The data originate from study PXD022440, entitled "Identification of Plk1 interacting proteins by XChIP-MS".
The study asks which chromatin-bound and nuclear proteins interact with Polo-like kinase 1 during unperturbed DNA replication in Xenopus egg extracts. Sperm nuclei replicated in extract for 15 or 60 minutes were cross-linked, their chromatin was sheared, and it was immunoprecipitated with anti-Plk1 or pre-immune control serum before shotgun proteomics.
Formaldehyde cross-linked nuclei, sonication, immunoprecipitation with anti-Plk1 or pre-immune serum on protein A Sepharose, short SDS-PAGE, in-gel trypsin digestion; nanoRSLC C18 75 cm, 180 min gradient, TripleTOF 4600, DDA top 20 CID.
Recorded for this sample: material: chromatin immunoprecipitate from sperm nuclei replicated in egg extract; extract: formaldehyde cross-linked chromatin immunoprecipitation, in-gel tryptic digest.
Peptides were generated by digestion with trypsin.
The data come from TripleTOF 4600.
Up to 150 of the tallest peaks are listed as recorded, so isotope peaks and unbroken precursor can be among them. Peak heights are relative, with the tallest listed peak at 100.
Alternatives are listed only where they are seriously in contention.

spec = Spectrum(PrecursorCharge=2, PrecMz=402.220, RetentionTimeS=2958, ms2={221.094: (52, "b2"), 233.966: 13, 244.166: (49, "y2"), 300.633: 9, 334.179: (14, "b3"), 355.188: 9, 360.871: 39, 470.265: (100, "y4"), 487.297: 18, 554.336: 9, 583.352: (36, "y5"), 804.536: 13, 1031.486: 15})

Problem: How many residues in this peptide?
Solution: A total of 7 residues.

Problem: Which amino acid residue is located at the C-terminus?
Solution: K (lysine).

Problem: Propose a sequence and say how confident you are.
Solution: GYIPEPK
Conf.: secure